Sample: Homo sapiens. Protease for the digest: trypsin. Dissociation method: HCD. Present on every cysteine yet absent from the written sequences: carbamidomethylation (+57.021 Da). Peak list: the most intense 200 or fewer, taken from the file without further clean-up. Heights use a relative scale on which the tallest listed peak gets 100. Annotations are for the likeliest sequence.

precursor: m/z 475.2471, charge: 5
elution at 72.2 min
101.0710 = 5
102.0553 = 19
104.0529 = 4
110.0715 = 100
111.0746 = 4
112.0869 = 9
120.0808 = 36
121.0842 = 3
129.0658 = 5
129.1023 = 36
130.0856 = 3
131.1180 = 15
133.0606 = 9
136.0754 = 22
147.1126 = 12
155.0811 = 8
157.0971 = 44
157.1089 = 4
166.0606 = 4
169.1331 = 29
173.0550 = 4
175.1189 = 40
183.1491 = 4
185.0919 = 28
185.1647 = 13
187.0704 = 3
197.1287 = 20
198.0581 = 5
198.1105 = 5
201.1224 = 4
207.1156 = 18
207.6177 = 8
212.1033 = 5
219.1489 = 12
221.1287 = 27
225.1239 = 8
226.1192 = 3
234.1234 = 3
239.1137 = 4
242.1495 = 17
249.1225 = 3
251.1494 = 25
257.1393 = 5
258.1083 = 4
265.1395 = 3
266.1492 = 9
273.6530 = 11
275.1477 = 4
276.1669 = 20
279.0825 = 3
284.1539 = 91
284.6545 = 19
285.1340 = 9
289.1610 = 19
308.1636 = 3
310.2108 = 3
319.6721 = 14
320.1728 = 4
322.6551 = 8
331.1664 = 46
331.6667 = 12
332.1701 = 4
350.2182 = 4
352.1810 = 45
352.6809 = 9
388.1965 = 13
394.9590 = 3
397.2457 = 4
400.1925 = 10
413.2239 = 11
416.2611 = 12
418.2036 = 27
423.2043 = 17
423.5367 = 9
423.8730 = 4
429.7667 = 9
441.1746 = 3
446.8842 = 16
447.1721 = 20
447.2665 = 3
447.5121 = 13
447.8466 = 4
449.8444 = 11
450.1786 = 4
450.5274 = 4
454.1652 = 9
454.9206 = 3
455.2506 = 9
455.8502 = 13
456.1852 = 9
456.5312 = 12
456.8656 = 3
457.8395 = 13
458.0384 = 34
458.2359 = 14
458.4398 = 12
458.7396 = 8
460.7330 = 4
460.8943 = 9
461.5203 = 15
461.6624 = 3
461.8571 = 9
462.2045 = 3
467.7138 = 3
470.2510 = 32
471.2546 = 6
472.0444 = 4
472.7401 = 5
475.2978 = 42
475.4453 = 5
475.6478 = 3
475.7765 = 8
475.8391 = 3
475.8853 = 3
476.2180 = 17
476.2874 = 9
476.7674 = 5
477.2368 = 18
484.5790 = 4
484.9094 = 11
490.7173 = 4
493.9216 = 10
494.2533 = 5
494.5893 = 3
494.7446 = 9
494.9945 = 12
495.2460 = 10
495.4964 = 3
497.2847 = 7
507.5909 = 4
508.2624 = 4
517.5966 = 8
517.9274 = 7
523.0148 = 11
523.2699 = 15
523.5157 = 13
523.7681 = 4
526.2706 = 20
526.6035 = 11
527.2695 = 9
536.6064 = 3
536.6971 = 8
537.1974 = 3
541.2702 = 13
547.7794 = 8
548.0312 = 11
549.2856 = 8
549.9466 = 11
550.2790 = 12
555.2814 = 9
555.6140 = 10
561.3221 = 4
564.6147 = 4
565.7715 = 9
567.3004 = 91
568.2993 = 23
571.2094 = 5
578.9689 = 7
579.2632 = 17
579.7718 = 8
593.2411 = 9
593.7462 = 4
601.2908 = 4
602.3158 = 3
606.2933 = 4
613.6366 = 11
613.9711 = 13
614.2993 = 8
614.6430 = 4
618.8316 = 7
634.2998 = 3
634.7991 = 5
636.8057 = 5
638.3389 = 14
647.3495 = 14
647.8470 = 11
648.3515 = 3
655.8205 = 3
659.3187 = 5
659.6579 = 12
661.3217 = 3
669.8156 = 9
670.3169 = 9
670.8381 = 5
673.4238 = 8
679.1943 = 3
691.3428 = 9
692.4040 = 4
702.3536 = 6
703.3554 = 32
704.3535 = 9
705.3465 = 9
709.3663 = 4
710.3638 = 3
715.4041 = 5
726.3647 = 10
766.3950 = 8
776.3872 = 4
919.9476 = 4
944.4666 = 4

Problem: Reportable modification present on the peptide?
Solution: No reportable modification.

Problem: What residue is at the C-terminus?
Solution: Arginine, R.

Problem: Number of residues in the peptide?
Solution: Length: 22 residues.

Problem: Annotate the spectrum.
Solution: y1 = 175.1189 | y2 = 276.1669 | y3 = 413.2239 | y3++ = 207.1156 | y4 = 470.2510 | y5 = 567.3004 | y5++ = 284.1539 | y6 = 638.3389 | y6++ = 319.6721 | y7 = 709.3663 | y8 = 766.3950 | y14+++ = 477.2368 | y16+++ = 564.6147 | y17++ = 919.9476 | y17+++ = 613.6366 | y18+++ = 659.3187 | y21^5 = 457.8395 | b2 = 185.0919 | b4 = 397.2457 | b15+++ = 555.2814 | b16+++ = 578.9689 | y1-H2O = 157.1089 | y3-H2O++ = 198.1105 | y5-H2O = 549.2856 | y5-H2O++ = 275.1477 | b3-H2O = 266.1492 | a2 = 157.0971 | int APG = 226.1192 | int EGA = 258.1083 | int PVL = 310.2108 | int VLH = 350.2182 | int VLHF = 497.2847 | imm. E = 102.0553 | imm. H = 110.0715 | imm. R-NH3 = 112.0869 | imm. F = 120.0808 | imm. Y = 136.0754 | imm. H 13C = 111.0746 | imm. F 13C = 121.0842 | y3++ 13C = 207.6177 | y5++ 13C = 284.6545 | y6++ 13C = 320.1728 | y21^5 13C = 458.0384 | y21^5 13C2 = 458.2359 | y21^5 13C3 = 458.4398 | y4 13C = 471.2546 | b15+++ 13C = 555.6140 | y5 13C = 568.2993 | y17+++ 13C = 613.9711 | y7 13C = 710.3638

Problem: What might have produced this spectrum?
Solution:
1. SPVLHFYVRPSGHEGAAPGHTR | 0.99